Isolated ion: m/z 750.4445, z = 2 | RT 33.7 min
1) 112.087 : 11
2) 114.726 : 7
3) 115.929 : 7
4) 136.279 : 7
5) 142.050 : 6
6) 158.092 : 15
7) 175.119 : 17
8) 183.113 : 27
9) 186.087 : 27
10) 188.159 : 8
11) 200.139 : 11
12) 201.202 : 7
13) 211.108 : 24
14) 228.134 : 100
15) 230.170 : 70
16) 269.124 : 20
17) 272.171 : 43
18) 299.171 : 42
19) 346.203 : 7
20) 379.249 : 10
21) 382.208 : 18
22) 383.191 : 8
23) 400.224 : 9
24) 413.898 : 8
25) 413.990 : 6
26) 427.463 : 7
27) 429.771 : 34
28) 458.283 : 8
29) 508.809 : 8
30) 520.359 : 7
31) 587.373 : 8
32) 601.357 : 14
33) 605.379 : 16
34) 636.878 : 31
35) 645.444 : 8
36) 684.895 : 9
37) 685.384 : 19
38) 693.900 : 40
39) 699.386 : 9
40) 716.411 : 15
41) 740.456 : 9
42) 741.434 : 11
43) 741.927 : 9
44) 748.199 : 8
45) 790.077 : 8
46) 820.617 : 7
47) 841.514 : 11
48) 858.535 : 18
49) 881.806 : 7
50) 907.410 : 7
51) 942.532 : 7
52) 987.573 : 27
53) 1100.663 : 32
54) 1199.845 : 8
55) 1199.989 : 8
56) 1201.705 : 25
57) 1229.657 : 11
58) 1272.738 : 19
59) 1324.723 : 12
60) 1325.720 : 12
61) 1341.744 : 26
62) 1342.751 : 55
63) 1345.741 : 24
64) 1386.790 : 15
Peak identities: R-17 immonium = 112.09; y1-17 = 158.09; y1 = 175.12; internal NA = 186.09; a2 = 200.14; b2-17 = 211.11; b2 = 228.13; cleaved tag = 230.17; y2 = 272.17; b3 = 299.17; b4-18 = 382.21; b4-17 = 383.19; b4 = 400.22; y5(2+) = 429.77; internal TK[TMT6plex]Q = 587.37; y8(2+) = 601.36; y9(2+) = 636.88; y10-18(2+) = 684.90; y10-17(2+) = 685.38; y10(2+) = 693.90; internal ETK[TMT6plex]Q = 716.41; y4-17 = 740.46; prec-18(2+) = 741.43; prec-17(2+) = 741.93; y5-17 = 841.51; y5 = 858.54; y6 = 987.57; b8 = 1100.66; y8 = 1201.71; y9 = 1272.74; y10 = 1386.79
Call: INATLETK[TMT6plex]QPR (confidence 99%)
Mass error: +4.9 ppm
Intensity explained: 66%
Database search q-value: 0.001
Observed mass: 1498.874 Da
Order not shown by the fragments: T7-K8

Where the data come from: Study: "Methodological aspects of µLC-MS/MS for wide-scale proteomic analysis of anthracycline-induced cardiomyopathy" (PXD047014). The sample under study is from Oryctolagus cuniculus. Experimental condition: strain: New Zealand White; material: left ventricular myocardium; tmt channels: daunorubicin-treated and saline control, 3 animals each. Protein digestion was performed with trypsin. MS2 spectra: HCD, acquired on Q Exactive.